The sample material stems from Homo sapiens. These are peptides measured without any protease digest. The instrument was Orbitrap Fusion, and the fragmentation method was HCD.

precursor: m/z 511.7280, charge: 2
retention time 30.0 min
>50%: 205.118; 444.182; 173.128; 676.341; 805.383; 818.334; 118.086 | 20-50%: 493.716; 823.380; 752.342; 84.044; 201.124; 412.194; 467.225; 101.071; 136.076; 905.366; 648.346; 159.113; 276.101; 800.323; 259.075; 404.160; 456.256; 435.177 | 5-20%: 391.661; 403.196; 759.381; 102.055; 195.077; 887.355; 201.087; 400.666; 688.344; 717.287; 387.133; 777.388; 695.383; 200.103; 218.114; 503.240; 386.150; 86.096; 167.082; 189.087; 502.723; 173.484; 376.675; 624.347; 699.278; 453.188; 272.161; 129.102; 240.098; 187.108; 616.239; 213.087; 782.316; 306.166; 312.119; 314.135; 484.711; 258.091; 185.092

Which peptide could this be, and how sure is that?
QM[+15.9949]QPDTTSV
How sure: confident
Alternative assignments: none found

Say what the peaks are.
[(118.09, "y(1)"), (205.12, "y(2)"), (306.17, "y(3)"), (276.10, "b(2)"), (404.16, "b(3)"), (616.24, "b(5)"), (717.29, "b(6)"), (818.33, "b(7)"), (905.37, "b(8)"), (187.11, "y(2)-H2O"), (258.09, "b(2)-H2O"), (259.08, "b(2)-NH3"), (386.15, "b(3)-H2O"), (387.13, "b(3)-NH3"), (699.28, "b(6)-H2O"), (800.32, "b(7)-H2O"), (887.36, "b(8)-H2O"), (101.07, "a(1)"), (502.72, "precursor-H2O(2+)"), (314.14, "internal PDT"), (84.04, "immonium Q-NH3")]

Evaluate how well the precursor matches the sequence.
We calculate m/z 511.7266, so the error is +2.8 ppm.